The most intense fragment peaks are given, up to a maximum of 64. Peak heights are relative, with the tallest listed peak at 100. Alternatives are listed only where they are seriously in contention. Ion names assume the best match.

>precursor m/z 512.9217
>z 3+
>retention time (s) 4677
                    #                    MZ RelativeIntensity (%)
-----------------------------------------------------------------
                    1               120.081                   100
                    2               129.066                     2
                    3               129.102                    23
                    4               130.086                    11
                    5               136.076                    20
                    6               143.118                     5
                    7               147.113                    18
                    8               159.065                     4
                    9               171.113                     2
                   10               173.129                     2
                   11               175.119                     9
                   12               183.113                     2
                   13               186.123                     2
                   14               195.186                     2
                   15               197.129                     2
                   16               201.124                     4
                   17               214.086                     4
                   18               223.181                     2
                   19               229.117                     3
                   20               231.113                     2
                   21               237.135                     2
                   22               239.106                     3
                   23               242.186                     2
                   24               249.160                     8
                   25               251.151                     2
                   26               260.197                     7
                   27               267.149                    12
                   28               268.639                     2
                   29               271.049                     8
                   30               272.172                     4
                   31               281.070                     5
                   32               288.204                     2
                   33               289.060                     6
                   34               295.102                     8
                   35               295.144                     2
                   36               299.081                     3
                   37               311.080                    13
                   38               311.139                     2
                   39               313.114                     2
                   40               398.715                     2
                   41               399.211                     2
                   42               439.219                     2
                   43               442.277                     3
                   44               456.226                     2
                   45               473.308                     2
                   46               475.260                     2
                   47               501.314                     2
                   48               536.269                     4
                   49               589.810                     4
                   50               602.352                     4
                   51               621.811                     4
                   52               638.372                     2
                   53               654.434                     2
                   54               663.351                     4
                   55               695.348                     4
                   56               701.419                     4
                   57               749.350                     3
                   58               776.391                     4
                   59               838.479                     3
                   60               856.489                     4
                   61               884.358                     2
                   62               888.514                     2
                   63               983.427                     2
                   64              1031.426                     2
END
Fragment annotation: 147.113 is y1 +K | 260.197 is y2 +L | 473.308 is y4 +NV | 602.352 is y5 +E | 701.419 is y6 +V | 838.479 is y7 +H | 621.811 is y10++ +M[Oxidation]EQ | 695.348 is y11++ +F | 295.144 is b2 +FF | 129.102 is y1-H2O | 130.086 is y1-NH3 | 242.186 is y2-H2O | 475.260 is y8-NH3++ | 589.810 is y10-CH4SO++ | 663.351 is y11-CH4SO++ | 267.149 is a2 | 201.124 is int. VE-CO | 229.117 is int. VE | 237.135 is int. HV | 120.081 is imm(F)
Top candidate: FFM[Oxidation]EQHVENVLK
Confidence: fairly confident
Competing matches: -
Formula: C70H105N17O20S; Precursor error: -0.6 ppm; Share of listed intensity explained: 56%; Backbone bonds with an ion: 8 of 11; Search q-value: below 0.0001; Order taken from the database: M3-Q5, N9-V10

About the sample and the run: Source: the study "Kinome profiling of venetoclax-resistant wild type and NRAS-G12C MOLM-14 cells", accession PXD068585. The specimen is from Homo sapiens. Conditions of this sample: strain: MOLM-14; material: cells; genotype: NRAS G12C; extract: multiplexed kinase inhibitor bead enrichment. The proteins had been digested by trypsin. Spectra were acquired by HCD fragmentation; the instrument was Q Exactive HF.